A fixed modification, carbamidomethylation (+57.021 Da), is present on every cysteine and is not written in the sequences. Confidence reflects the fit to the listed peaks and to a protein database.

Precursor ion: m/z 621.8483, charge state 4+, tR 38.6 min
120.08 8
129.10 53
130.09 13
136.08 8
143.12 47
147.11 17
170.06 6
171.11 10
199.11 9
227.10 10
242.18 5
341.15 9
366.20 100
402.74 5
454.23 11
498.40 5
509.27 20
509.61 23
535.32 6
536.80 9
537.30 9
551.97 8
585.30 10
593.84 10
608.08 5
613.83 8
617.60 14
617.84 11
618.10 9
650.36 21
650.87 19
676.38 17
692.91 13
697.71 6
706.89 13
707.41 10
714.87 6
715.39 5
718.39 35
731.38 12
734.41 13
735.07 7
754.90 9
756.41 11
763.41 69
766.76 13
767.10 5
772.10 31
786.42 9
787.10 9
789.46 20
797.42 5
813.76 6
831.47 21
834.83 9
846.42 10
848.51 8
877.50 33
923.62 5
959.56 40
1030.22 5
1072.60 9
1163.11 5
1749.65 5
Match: GIIYRDLKPENLILDHRGYAK
Chance of being right: 99%
Mods: none
Elemental formula: C113H182N32O31
Share of listed intensity explained: 72%
Bonds covered: 12 of 20
Source protein: cGMP-dependent protein kinase 1 (PRKG1, Q13976)
Position in protein: 479-499
Order taken from the database: G1-I2, Y4-D6, E10-N11, H16-Y19
Matched peaks: 129.10 = y1-18 | 130.09 = y1-17 | 136.08 = imm Y | 143.12 = a2 | 147.11 = y1 | 171.11 = b2 | 199.11 = PE-28 internal | 227.10 = PE internal | 242.18 = LK internal | 341.15 = PEN internal | 366.20 = y6^2 | 454.23 = PENL internal | 509.27 = y13^3 | 509.61 = y13^3+i | 536.80 = y9^2 | 551.97 = y14^3 | 617.60 = precursor-17^4 | 650.36 = b11^2 | 706.89 = b12^2 | 714.87 = y12^2 | 718.39 = b6 | 731.38 = y6 | 734.41 = y18^3 | 754.90 = y13-17^2 | 756.41 = b19^3 | 763.41 = y13^2 | 772.10 = y19^3 | 831.47 = b7 | 846.42 = y7 | 877.50 = b15^2 | 959.56 = b8 | 1072.60 = y9

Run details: The specimen is from Homo sapiens. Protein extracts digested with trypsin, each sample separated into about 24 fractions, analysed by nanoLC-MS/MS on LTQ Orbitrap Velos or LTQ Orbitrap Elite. Digestion of the proteins employed trypsin. Note that fragmentation was by HCD.